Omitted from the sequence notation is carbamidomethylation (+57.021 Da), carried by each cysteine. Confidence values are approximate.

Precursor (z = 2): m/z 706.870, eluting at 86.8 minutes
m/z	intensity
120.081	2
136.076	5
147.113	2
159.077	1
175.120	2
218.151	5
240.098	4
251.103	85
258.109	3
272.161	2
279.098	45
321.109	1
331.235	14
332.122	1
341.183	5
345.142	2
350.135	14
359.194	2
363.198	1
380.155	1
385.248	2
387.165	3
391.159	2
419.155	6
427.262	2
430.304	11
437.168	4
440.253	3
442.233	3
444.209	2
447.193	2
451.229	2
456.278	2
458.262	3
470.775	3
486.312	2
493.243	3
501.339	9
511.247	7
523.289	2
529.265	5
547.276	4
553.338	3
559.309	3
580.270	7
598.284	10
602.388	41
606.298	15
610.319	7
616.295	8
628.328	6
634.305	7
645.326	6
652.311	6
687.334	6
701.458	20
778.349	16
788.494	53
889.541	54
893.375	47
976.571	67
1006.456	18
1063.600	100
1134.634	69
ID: DYASSTSVTAVLAK
Certainty: 0.99
Runners-up: none
PTMs: none; Calculated monoisotopic mass: 1411.7195 Da; Matched intensity: 73%; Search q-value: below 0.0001; Protein match: Serine-threonine phosophatase 2C (BN1205_023920, A0A0F7UXX2); Residues: 141-154; Organism: Toxoplasma gondii
Peak identities: 136.076 is Imm-Y, 147.113 is y1, 159.077 is int(AS), 218.151 is y2, 251.103 is a2, 272.161 is int(VTA), 279.098 is b2, 331.235 is y3, 332.122 is b3-H2O, 350.135 is b3, 359.194 is int(SVTA), 385.248 is int(TAVL), 419.155 is b4-H2O, 430.304 is y4, 437.168 is b4, 501.339 is y5, 559.309 is y12-NH3^2, 602.388 is y6, 701.458 is y7, 788.494 is y8, 889.541 is y9, 976.571 is y10, 1063.600 is y11, 1134.634 is y12

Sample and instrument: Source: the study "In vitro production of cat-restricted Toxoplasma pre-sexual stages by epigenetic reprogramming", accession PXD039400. The study's record names Homo sapiens and Toxoplasma gondii RH. Conditions of this sample: strain: RH AP2XII-1 mAID / AP2XI-2 mAID; material: infected human foreskin fibroblast cells; genotype: AP2XII-1 and AP2XI-2 conditional double knockdown (auxin-inducible degron); treatment: indole-3-acetic acid (AP2 depletion); time: 48 h; medium: DMEM with 10% fetal bovine serum. The digest was prepared with trypsin. Data were collected on Q Exactive HF.